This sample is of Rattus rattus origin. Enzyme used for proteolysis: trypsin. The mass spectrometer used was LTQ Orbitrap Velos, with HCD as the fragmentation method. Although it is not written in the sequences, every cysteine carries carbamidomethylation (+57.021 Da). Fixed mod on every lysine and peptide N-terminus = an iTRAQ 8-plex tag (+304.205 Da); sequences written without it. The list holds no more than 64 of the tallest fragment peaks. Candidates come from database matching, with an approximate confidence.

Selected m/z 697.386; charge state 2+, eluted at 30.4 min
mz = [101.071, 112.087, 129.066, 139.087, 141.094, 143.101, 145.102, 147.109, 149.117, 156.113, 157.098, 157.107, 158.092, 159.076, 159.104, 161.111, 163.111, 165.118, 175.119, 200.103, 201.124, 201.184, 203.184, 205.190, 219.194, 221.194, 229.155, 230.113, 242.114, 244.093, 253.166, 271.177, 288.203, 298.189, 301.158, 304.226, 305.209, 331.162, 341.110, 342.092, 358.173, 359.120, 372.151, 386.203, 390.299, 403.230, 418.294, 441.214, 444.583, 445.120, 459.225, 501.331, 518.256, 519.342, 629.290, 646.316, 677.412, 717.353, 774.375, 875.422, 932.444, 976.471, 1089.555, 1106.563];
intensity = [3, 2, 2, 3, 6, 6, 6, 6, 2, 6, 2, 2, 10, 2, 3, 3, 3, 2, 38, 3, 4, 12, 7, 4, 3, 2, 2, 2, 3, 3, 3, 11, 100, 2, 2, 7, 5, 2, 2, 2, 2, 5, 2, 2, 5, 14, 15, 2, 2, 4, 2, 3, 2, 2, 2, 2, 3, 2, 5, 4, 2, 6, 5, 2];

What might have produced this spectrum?
ITTGAQDDLR 90%

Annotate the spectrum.
101.071 immonium Q | 112.087 immonium R-NH3 | 129.066 GA internal | 157.107 y1-H2O | 158.092 y1-NH3 | 159.076 TG internal | 175.119 y1 | 200.103 AQ internal | 230.113 TGA internal | 244.093 QD internal | 271.177 y2-NH3 | 288.203 y2 | 305.209 cleaved tag | 331.162 TTGA internal | 358.173 TGAQ internal | 359.120 QDD internal | 372.151 GAQD internal | 386.203 y3-NH3 | 390.299 a1 | 403.230 y3 | 418.294 b1 | 501.331 b2-H2O | 518.256 y4 | 519.342 b2 | 629.290 y5-NH3 | 646.316 y5 | 677.412 b4 | 717.353 y6 | 774.375 y7 | 875.422 y8 | 976.471 y9 | 1106.563 b8

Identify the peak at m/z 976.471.
The peak at m/z 976.471 is assigned to y9, which represents the last 9 residues (TTGAQDDLR), charge 1+.